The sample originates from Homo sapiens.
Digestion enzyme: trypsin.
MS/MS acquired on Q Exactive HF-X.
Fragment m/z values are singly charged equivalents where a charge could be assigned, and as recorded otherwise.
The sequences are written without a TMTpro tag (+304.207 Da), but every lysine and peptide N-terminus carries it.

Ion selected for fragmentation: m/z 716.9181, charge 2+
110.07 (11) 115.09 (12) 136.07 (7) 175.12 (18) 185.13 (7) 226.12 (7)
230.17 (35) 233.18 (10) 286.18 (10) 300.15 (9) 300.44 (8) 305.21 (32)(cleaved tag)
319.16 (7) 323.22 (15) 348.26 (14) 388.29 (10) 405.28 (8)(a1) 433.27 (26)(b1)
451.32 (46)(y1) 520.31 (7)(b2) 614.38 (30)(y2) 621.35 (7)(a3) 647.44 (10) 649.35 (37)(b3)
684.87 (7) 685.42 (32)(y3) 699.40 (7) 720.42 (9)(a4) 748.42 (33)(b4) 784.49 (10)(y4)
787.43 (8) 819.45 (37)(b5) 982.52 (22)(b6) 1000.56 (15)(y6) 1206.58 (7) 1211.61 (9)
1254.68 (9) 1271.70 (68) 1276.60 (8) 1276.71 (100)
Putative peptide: QSEVAYK
Est. probability: 0.99
Mods: only the fixed ones; Molecular formula: C52[13C]14H107N11[15N]4O19; Precursor error: -0.2 ppm; Explained intensity: 46%; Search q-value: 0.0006; From protein: Nebulette (NEBL, O76041); Location: 121-127